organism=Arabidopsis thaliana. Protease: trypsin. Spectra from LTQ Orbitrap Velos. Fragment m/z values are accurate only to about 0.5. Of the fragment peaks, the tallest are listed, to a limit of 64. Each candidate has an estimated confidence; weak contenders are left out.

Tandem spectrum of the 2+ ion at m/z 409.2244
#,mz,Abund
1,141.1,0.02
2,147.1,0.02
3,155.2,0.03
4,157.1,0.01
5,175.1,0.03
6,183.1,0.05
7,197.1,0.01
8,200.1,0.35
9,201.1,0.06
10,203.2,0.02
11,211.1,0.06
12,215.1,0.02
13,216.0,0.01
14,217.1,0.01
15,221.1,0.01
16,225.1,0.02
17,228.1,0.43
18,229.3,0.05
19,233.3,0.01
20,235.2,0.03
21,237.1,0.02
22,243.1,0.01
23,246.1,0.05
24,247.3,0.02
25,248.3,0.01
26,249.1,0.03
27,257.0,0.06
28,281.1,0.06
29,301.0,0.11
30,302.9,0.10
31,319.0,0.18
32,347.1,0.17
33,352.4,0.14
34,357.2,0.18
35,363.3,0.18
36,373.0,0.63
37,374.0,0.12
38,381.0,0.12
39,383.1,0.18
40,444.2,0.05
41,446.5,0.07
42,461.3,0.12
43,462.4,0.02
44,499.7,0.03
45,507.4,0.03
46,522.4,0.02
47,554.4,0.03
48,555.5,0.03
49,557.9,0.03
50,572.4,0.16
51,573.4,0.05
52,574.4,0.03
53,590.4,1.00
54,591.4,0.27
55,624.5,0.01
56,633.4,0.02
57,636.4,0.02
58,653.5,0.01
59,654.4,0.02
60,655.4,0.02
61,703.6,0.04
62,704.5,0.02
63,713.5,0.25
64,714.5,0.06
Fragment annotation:
a3: 200.1
b3: 228.1
b4: 357.2
y7(2+): 381.0
b5: 444.2
y4: 461.3
y4 isotope: 462.4
y5-H2O: 572.4
y5: 590.4
y5 isotope: 591.4
b7-NH3: 654.4
Likeliest peptide: GAVESNLK
Confidence: toss-up, 50%
Runners-up: IGGESNLK - long shot, 35%; ENISQVK - long shot, 15%
Different peptides fit this precursor.
Measured neutral mass: 816.434 Da